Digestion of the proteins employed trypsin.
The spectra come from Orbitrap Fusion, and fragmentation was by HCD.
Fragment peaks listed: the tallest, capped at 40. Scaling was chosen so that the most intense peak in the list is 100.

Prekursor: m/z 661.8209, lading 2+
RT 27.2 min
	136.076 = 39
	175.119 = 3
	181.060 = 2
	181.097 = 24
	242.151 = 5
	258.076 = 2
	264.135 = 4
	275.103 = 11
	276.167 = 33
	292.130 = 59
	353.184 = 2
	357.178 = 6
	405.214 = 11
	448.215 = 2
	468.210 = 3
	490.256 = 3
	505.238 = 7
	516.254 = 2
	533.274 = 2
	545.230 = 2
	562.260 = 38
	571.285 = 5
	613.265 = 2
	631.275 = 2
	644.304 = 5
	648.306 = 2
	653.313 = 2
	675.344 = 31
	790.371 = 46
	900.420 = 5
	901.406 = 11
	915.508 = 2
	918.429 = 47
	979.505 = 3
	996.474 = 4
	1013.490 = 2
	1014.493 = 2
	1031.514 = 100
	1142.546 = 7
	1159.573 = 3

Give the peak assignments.
- Imm-Y, 136.076
- y1, 175.119
- internal QL, 242.151
- a2, 264.135
- b2-NH3, 275.103
- y2, 276.167
- b2, 292.130
- internal LQD, 357.178
- b3, 405.214
- y4, 448.215
- y5, 505.238
- b4, 533.274
- y6-NH3, 545.230
- y6, 562.260
- y11-H2O(2+), 571.285
- b5-NH3, 631.275
- b5, 648.306
- precursor-NH3(2+), 653.313
- y7, 675.344
- y8, 790.371
- y9-H2O, 900.420
- y9-NH3, 901.406
- y9, 918.429
- y10-NH3, 1014.493
- y10, 1031.514
- y11-NH3, 1142.546
- y11, 1159.573

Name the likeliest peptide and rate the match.
YQLQDLGGGDTR
Confidence in the match: 0.99

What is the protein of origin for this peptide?
Polyketide cyclase / dehydrase and lipid transport (FEAC_08220, A0A0D8FVR9), residues 90 to 101.

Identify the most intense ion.
m/z 1031.514 is identified as y10, representing the last 10 residues (LQDLGGGDTR), charge 1+.